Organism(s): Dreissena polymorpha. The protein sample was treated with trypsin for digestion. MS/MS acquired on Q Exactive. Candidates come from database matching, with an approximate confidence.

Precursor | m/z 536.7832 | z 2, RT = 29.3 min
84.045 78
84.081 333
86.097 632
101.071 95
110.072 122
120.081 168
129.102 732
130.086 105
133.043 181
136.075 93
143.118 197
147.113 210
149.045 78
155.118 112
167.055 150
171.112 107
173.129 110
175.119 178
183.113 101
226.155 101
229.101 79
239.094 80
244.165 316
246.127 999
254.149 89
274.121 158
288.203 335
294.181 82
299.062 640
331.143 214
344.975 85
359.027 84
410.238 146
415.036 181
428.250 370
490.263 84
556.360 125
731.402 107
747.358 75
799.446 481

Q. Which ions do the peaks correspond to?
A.
mz,ion
147.113,y1 +K
244.165,y2 +P
428.250,y4 +PS
799.446,y7 +GWK
274.121,b2 +C(cam)L
331.143,b3 +G
129.102,y1-H2O
130.086,y1-NH3
226.155,y2-H2O
410.238,y4-H2O
133.043,a1
246.127,a2
143.118,internal LG-CO
171.112,internal LG
84.081,K-NH3 immonium
86.097,L/I immonium

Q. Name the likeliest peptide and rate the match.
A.
  C(cam)LGWKPSPK (prob. 99%)